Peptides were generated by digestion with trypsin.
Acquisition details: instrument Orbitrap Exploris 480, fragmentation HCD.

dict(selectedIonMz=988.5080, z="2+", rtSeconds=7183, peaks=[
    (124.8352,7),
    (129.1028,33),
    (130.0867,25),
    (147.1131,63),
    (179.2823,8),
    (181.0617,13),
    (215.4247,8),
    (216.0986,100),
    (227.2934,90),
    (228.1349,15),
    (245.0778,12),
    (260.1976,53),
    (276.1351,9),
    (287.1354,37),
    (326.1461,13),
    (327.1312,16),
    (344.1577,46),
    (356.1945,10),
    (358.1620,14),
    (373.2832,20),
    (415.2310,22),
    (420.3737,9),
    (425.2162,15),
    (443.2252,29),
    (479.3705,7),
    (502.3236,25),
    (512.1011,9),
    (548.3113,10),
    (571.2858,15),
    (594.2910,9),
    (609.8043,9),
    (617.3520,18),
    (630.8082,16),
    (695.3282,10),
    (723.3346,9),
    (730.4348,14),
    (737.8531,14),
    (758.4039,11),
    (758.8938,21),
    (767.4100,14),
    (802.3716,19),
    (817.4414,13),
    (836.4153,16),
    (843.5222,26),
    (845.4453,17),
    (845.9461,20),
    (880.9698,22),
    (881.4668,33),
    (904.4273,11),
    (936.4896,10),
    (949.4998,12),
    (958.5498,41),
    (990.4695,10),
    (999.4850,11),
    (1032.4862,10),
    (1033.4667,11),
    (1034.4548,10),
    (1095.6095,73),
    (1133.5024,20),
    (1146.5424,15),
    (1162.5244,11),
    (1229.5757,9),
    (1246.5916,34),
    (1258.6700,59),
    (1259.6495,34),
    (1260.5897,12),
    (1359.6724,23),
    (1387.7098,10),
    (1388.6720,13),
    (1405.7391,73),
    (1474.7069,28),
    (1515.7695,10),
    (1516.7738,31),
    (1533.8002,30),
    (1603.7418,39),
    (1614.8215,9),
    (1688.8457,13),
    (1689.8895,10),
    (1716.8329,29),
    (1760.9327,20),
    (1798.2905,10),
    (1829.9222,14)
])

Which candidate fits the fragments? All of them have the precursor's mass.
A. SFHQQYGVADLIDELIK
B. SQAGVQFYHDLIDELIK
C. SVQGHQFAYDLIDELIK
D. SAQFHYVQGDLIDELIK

B, which is SQAGVQFYHDLIDELIK. Number of matched b and y ions: 17 for A, 32 for B, 17 for C and 21 for D.

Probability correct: 99%
Peak labels: y1-H2O (129.1028), y1-NH3 (130.0867), y1 (147.1131), b2 (216.0986), int VQ (228.1349), int DE (245.0778), y2 (260.1976), int QF (276.1351), b3 (287.1354), b4-H2O (326.1461), b4-NH3 (327.1312), b4 (344.1577), int QAGV (356.1945), int IDE (358.1620), y3 (373.2832), a5 (415.2310), b5-H2O (425.2162), b5 (443.2252), y4 (502.3236), y9^2 (548.3113), b6 (571.2858), y5 (617.3520), y6 (730.4348), b13^2 (737.8531), y12-H2O^2 (758.4039), y12-NH3^2 (758.8938), y12^2 (767.4100), b14^2 (802.3716), y7 (843.5222), y14^2 (845.4453), y14^2 M+1 (845.9461), y15^2 (880.9698), y15^2 M+1 (881.4668), y16-NH3^2 (936.4896), y8 (958.5498), y9 (1095.6095), b10 (1133.5024), b11-NH3 (1229.5757), b11 (1246.5916), y10 (1258.6700), b12 (1359.6724), y11 (1405.7391), b13 (1474.7069), y12-NH3 (1516.7738), y12 (1533.8002), b14 (1603.7418), y14 (1689.8895), b15 (1716.8329), y15 (1760.9327), b16 (1829.9222)